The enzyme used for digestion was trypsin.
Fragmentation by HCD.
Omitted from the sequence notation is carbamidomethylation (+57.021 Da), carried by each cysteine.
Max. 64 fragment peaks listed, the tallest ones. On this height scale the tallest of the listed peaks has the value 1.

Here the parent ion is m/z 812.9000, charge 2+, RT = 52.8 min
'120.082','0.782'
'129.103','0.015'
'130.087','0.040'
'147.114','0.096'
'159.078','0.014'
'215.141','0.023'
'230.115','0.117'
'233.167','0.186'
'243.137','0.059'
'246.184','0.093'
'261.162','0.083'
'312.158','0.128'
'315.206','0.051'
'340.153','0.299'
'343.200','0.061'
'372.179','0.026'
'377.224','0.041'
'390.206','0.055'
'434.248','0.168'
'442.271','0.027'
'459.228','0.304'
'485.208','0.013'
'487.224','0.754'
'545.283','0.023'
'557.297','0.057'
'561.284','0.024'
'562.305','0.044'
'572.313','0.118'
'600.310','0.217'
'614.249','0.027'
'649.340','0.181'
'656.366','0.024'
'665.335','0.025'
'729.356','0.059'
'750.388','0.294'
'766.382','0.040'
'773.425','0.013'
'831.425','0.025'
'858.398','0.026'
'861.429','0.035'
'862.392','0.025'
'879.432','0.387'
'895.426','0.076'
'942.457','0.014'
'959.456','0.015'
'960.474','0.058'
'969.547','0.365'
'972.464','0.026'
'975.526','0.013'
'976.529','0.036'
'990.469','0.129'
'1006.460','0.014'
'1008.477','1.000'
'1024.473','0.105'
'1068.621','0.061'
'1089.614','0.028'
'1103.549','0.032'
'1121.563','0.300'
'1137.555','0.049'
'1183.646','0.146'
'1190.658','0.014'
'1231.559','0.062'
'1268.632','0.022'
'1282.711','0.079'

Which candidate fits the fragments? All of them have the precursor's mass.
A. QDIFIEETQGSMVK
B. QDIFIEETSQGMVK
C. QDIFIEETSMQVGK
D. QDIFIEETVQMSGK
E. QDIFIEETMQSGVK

Candidate B: QDIFIEETSQGMVK. Matching b and y ions: 10 for A, 12 for B, 9 for C, 8 for D and 9 for E.

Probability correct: 99%
Annotated peaks: [(120.082, "imm F"), (129.103, "y1-H2O"), (130.087, "y1-NH3"), (147.114, "y1"), (215.141, "int IE-CO"), (233.167, "int IF-CO"), (243.137, "int IE"), (246.184, "y2"), (261.162, "int IF"), (340.153, "b3-NH3"), (372.179, "int IEE"), (377.224, "y3"), (390.206, "int FIE"), (434.248, "y4"), (487.224, "b4-NH3"), (545.283, "y5-NH3"), (561.284, "y10++"), (562.305, "y5"), (600.310, "b5-NH3"), (649.340, "y6"), (729.356, "b6-NH3"), (750.388, "y7"), (858.398, "b7-NH3"), (861.429, "y8-H2O"), (879.432, "y8"), (990.469, "y9-H2O"), (1008.477, "y9"), (1103.549, "y10-H2O"), (1121.563, "y10"), (1231.559, "b11-NH3"), (1268.632, "y11")]